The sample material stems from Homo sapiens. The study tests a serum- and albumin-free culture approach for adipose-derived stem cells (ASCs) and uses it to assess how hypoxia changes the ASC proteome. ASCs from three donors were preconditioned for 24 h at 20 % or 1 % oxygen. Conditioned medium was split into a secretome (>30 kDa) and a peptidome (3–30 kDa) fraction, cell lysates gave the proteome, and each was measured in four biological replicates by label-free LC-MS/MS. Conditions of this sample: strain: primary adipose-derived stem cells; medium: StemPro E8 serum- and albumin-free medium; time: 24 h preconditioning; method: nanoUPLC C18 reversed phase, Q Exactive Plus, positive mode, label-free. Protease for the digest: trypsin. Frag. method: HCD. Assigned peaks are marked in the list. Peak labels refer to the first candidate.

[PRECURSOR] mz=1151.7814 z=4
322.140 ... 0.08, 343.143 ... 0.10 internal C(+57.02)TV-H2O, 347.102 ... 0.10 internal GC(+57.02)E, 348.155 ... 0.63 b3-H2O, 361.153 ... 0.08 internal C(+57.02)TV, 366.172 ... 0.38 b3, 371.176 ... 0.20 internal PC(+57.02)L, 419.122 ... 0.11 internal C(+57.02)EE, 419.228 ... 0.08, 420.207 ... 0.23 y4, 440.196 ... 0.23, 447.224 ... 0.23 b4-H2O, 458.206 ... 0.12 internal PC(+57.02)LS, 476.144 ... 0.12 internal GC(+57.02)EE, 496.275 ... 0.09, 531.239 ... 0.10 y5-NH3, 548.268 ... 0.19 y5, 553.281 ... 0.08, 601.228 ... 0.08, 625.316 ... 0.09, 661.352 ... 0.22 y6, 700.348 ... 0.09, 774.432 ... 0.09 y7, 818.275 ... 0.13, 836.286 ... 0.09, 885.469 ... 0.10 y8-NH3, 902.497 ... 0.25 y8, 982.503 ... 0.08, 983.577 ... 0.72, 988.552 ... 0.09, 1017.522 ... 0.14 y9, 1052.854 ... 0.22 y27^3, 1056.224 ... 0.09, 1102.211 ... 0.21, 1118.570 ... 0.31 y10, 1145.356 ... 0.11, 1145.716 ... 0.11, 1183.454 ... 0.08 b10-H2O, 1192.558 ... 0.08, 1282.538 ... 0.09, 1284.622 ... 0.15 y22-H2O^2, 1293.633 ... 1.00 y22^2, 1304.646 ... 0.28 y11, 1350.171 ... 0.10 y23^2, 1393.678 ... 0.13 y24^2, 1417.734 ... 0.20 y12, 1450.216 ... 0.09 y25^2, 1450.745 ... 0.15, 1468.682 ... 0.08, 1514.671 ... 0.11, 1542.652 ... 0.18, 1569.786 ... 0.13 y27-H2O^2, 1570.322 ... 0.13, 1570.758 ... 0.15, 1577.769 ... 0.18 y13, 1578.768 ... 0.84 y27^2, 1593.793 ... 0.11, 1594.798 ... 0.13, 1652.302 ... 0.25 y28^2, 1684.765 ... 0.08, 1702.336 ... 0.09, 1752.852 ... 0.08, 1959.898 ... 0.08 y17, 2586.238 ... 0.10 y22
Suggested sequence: TYTVGC(+57.02)EEC(+57.02)TVFPC(+57.02)LSIPC(+57.02)KLQSGTHC(+57.02)LWTDQLLQGSEK selected as M+1
Reliability: 0.90
Mods: carbamidomethylation on C6, carbamidomethylation on C9, carbamidomethylation on C14, carbamidomethylation on C19 and carbamidomethylation on C27
Molecular formula: C197H308N52O65S5
Monoisotopic mass: 4602.0998 Da
Intensity explained: 66%
Cleavages seen: 18 of 38